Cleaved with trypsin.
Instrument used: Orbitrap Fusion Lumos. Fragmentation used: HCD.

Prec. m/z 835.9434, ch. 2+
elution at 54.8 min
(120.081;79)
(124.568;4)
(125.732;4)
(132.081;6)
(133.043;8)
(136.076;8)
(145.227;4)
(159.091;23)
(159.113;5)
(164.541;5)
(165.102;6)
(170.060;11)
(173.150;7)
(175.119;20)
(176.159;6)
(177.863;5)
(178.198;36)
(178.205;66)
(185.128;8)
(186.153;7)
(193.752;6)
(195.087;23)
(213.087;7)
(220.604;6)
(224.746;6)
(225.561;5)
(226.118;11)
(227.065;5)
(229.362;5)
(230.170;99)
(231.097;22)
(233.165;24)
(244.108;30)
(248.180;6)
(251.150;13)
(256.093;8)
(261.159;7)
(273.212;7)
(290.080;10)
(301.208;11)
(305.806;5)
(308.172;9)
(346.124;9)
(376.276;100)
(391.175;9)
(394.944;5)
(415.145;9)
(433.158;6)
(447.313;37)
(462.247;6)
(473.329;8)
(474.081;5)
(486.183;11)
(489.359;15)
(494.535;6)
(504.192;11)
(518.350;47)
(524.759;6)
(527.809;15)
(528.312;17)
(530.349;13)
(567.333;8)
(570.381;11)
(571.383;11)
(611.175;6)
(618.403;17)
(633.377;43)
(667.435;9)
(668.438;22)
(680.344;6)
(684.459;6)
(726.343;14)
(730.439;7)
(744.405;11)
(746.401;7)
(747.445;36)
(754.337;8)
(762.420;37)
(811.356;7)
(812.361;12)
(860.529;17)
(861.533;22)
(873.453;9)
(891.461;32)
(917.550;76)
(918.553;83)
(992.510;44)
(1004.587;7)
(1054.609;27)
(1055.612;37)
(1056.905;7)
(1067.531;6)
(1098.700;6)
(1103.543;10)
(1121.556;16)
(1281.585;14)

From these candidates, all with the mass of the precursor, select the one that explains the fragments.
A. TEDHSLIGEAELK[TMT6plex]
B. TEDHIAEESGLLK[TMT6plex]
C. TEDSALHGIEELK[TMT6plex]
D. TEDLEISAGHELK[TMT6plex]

(C)

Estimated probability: 0.99
Peak assignments:
- 376.276: y1
- 230.170: cleaved tag
- 918.553: y6 isotope
- 917.550: y6
- 747.445: y4
- 1054.609: y7
- 231.097: b2
- 618.403: y3
- 860.529: y5
- 528.312: y7++ isotope
- 527.809: y7++
- 489.359: y2
- 726.343: a7
- 486.183: b5-H2O
- 504.192: b5
- 346.124: b3
- 308.172: internal LHG
- 415.145: b4-H2O
- 754.337: b7
- 811.356: b8
- 213.087: b2-H2O
- 433.158: b4